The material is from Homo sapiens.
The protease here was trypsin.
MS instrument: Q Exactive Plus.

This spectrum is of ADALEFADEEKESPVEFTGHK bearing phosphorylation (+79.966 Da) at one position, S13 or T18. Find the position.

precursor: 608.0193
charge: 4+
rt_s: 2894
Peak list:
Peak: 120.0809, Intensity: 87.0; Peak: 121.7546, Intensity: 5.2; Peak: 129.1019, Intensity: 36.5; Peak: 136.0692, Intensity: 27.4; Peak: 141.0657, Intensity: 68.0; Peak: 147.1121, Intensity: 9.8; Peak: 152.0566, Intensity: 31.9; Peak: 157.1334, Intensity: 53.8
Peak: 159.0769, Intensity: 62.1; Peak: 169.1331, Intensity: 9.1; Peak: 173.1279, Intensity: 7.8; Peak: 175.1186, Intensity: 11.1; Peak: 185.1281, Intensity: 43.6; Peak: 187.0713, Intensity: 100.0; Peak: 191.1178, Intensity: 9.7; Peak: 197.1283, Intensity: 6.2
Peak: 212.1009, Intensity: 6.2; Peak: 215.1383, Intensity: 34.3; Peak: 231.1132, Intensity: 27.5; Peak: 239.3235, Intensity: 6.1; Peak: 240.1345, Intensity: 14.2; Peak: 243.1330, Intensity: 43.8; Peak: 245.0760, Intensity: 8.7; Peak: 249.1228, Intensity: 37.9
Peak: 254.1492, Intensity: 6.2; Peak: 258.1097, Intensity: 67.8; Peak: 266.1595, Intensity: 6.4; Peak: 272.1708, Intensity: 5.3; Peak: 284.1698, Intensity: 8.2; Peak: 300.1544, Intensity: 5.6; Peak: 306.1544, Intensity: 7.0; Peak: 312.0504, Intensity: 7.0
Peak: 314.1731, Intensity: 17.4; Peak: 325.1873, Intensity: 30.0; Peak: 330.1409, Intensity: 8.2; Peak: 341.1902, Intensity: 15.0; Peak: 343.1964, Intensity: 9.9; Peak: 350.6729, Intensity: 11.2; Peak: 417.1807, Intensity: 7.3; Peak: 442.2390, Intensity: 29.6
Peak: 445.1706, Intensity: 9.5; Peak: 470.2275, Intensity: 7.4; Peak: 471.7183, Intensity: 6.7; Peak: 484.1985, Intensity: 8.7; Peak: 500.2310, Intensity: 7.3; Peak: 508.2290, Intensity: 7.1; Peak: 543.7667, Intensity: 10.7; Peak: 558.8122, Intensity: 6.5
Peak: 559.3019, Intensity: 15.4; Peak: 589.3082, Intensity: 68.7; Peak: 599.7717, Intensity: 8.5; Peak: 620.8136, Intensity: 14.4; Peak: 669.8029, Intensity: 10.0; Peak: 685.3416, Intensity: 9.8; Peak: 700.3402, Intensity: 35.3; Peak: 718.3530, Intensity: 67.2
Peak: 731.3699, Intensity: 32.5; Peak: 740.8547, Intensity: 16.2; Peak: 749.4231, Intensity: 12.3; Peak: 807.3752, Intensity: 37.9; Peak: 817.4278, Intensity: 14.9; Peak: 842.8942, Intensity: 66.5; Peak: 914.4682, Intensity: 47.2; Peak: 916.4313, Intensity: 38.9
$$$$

S13 fits y4 at 442.2390, y5 at 589.3082 and y8 at 914.4682; the alternative, T18, fails to. Modification site S13, peptide ADALEFADEEKES(+79.97)PVEFTGHK.

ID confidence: 0.99
Ions assigned:
m/z 120.0809: imm F
m/z 129.1019: y1-H2O
m/z 147.1121: y1
m/z 157.1334: int. AL-CO
m/z 159.0769: a2
m/z 169.1331: int. PV-CO
m/z 185.1281: int. AL
m/z 187.0713: b2
m/z 197.1283: int. PV
m/z 215.1383: int. LE-CO
m/z 231.1132: int. FT-H2O
m/z 243.1330: int. LE
m/z 245.0760: int. DE
m/z 249.1228: int. FT
m/z 258.1097: b3
m/z 266.1595: y2-H2O
m/z 284.1698: y2
m/z 300.1544: int. DAL
m/z 341.1902: y3
m/z 350.6729: y6-H2O 2+
m/z 442.2390: y4
m/z 500.2310: b5
m/z 589.3082: y5
m/z 620.8136: y11-H3PO4 2+
m/z 669.8029: y11 2+
m/z 685.3416: y12-H3PO4 2+
m/z 700.3402: b7-H2O
m/z 718.3530: b7
m/z 807.3752: b15-H3PO4 2+
m/z 817.4278: y7
m/z 842.8942: y15-H3PO4 2+
m/z 914.4682: y8
m/z 916.4313: y16-H3PO4 2+